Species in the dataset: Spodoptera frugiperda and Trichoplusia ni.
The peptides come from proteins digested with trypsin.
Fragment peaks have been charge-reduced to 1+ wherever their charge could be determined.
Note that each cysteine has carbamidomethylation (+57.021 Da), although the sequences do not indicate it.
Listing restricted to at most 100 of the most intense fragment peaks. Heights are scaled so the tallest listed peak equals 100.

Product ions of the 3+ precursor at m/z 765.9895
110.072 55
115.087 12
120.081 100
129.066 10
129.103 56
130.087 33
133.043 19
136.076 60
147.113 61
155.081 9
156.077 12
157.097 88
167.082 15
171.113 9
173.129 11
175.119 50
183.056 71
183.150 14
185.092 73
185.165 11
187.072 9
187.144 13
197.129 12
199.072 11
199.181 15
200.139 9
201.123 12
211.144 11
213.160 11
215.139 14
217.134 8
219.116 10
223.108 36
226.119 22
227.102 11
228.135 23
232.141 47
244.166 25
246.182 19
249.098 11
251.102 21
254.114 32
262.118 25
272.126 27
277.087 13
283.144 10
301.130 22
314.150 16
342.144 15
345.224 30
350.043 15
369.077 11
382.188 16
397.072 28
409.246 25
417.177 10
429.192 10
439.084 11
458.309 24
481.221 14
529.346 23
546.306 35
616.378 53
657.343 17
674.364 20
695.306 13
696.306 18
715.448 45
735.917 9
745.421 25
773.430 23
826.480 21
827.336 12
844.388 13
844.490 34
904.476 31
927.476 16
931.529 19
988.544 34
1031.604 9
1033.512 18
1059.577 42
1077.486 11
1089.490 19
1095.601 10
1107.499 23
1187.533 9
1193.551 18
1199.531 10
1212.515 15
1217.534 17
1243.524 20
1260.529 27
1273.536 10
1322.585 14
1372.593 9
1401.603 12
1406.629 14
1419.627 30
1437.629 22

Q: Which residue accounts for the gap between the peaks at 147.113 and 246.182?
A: The interval measures 99.069 and matches valine (V), residue mass 99.068.

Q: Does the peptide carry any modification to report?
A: Yes. Modification list: oxidation on M8.

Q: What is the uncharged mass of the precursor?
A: 2294.947 Da = 3 × (m/z − 1.00728).

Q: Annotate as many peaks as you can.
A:
147.11 → y1 +K
246.18 → y2 +V
409.25 → y3 +Y
546.31 → y4 +H
674.36 → y5 +Q
773.43 → y6 +V
904.48 → y7 +M
1033.51 → y8 +E
1193.55 → y9 +C
1322.59 → y10 +E
185.09 → b2 +SP
272.13 → b3 +S
696.31 → b6 +YFN
827.34 → b7 +M
129.10 → y1-H2O
130.09 → y1-NH3
657.34 → y5-NH3
167.08 → b2-H2O
254.11 → b3-H2O
417.18 → b4-H2O
157.10 → a2
429.19 → int QHY
110.07 → imm(H)
120.08 → imm(F)
133.04 → imm(C(cam))
136.08 → imm(Y)

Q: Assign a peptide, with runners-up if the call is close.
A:
* SPSYFNMM(+15.99)ECEMVQHYVK (very likely)
* SPSYFNM(+15.99)MECEMVQHYVK (long shot)
The peaks do not settle the modification site.

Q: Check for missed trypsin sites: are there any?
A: Zero.

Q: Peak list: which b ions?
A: b2, b3, b6 and b7.

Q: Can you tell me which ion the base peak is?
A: The peak at m/z 120.081 is the ion imm(F), which here means the immonium ion of phenylalanine.

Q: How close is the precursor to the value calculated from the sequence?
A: Calculated m/z 765.9896 implies an error of -0.1 ppm.